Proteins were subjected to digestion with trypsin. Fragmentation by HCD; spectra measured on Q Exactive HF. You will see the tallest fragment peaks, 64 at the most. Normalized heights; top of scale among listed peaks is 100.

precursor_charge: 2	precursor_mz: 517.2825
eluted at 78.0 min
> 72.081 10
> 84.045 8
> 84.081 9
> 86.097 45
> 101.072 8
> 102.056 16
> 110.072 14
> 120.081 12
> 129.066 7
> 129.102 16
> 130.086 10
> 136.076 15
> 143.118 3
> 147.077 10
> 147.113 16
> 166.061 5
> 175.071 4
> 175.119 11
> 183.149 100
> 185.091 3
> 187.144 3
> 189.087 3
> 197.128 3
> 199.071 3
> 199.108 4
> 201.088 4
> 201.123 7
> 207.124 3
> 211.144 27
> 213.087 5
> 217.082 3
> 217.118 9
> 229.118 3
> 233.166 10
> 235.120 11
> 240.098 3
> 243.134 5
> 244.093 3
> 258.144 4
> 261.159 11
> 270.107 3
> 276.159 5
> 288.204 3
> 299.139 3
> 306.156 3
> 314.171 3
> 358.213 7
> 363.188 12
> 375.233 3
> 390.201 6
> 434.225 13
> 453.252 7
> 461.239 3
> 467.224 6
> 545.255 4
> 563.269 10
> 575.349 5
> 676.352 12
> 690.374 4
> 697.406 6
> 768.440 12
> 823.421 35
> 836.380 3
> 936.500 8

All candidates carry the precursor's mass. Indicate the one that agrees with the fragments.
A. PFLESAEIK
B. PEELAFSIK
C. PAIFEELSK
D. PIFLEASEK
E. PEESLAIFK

Select D (PIFLEASEK).

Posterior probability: 99%
Labelled peaks: 183.149 (a2); 86.097 (imm. L/I); 823.421 (y7); 211.144 (b2); 147.113 (y1); 129.102 (y1-H2O); 102.056 (imm. E); 434.225 (y4); 676.352 (y6); 120.081 (imm. F); 363.188 (y3); 261.159 (IF internal); 563.269 (y5); 130.086 (y1-NH3); 233.166 (IF-CO internal); 84.081 (imm. K-NH3); 84.045 (imm. E-H2O); 936.500 (y8); 358.213 (b3); 390.201 (FLE internal); 276.159 (y2); 243.134 (LE internal); 201.088 (EA internal); 258.144 (y2-H2O); 545.255 (y5-H2O); 461.239 (FLEA internal); 217.082 (SE internal); 314.171 (LEA internal); 199.071 (SE-H2O internal); 189.087 (SE-CO internal)